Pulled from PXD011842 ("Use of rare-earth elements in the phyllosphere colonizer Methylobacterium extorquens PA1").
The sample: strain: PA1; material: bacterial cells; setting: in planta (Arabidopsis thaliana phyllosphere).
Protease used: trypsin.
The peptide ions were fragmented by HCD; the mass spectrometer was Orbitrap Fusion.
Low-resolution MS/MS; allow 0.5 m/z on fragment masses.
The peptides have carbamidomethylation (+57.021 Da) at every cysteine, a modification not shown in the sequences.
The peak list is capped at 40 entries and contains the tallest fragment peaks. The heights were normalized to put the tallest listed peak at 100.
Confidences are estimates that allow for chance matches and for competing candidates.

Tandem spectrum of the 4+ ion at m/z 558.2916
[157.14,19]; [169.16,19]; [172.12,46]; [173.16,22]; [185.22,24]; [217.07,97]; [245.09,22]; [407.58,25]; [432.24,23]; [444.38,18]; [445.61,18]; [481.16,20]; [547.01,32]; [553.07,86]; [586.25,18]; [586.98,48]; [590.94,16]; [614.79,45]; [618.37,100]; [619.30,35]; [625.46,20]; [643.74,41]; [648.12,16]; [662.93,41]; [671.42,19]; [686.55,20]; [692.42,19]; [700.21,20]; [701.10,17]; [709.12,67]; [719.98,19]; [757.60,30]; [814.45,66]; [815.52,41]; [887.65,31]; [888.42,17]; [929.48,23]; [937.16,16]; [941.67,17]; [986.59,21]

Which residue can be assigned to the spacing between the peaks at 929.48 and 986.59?
Delta = 57.11; match: glycine (G) (residue mass 57.02).

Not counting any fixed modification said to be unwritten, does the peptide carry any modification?
None.

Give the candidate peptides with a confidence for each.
{"MILVEHTLGHLGDPVWQER": "99%"}

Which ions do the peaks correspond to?
618.37: y4+, 217.07: a2+, 709.12: b13++, 814.45: y6+, 815.52: y6+ iso1, 662.93: y17+++, 619.30: y4+ iso1, 887.65: y15++, 757.60: b14++, 432.24: y3+, 929.48: y7+, 245.09: b2+, 986.59: y8+, 157.14: y1-H2O+, 586.25: b5+ or y15-H2O+++, 937.16: y16++

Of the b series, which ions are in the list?
b2, b13 and b14.

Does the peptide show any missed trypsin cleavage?
No missed cleavages.

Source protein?
Urease accessory protein UreE (ureE, B7KRX9), residues 1 to 19.